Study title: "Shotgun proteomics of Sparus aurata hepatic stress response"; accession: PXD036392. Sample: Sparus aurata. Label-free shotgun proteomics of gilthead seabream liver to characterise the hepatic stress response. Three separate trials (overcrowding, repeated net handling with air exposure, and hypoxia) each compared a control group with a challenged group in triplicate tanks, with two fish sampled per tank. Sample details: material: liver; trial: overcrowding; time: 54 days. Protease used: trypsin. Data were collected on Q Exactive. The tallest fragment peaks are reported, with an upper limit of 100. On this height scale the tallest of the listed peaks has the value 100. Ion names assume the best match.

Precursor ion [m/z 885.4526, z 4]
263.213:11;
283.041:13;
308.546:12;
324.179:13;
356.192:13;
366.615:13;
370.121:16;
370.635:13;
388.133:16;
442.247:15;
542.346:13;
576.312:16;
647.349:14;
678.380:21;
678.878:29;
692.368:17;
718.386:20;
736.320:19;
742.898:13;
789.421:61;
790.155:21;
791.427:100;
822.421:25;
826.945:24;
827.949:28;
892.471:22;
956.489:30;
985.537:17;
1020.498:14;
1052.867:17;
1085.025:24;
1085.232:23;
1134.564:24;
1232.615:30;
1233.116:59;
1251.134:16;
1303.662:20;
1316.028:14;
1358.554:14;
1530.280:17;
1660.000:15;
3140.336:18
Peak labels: 370.121 = int EEE-H2O | 388.133 = int EEE | 678.380 = y13++ | 678.878 = y13++ isotope | 742.898 = y14++ | 791.427 = y15++ | 826.945 = y16++ | 1020.498 = y19++ | 1085.025 = y20++ | 1134.564 = y21++ | 1232.615 = y23++ | 1233.116 = y23++ isotope | 1303.662 = y25++
Leading candidate: SGAAPPPAAAAAAAPVVEEEEAPESKPAGVYRPPGAR [0.90]
Mods: none
Cleavages seen: 9 of 36
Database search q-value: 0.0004
From protein: Carnitine deficiency-associated gene expressed in ventricle 3 (CDV3, A0A671XH40)
Protein positions: 122-158
Organism: Sparus aurata
Observed mass: 3537.781 Da
Order not shown by the fragments: S1-A12, P15-V16, S25-R37